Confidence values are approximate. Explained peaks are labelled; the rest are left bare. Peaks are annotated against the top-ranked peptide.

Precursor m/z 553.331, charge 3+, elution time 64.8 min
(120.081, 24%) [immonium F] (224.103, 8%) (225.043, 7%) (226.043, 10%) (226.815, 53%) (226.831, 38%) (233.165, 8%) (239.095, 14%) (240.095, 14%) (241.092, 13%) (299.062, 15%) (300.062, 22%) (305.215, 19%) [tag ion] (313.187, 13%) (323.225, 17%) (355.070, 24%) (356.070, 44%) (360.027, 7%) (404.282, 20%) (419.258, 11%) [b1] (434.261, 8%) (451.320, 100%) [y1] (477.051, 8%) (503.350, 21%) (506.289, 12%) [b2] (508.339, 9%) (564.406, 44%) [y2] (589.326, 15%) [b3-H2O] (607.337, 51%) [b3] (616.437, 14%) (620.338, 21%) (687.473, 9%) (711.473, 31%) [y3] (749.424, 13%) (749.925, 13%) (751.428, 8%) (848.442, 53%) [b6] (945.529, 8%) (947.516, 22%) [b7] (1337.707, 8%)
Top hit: [TMTpro]-NSTPSGVFLK[TMTpro]
Assignment confidence: firm
PTMs: a TMTpro tag on the N-terminus and a TMTpro tag on K10
Molecular formula: C63[13C]14H126N14[15N]4O21
Theoretical neutral mass: 1656.9696 Da
Explained intensity: 45%
Bond coverage: 7 of 9
Order not shown by the fragments: P4-G6

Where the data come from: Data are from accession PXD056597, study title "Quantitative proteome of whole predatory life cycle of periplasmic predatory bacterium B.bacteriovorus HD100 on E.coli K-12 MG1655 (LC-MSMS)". The specimen is from Bdellovibrio bacteriovorus HD100. Recorded for this sample: strain: HD100 and K-12 MG1655; material: cell pellet; genotype: wild type; medium: Ca/HEPES buffer. Digestion enzyme: trypsin. Instrument of acquisition: Orbitrap Fusion Lumos.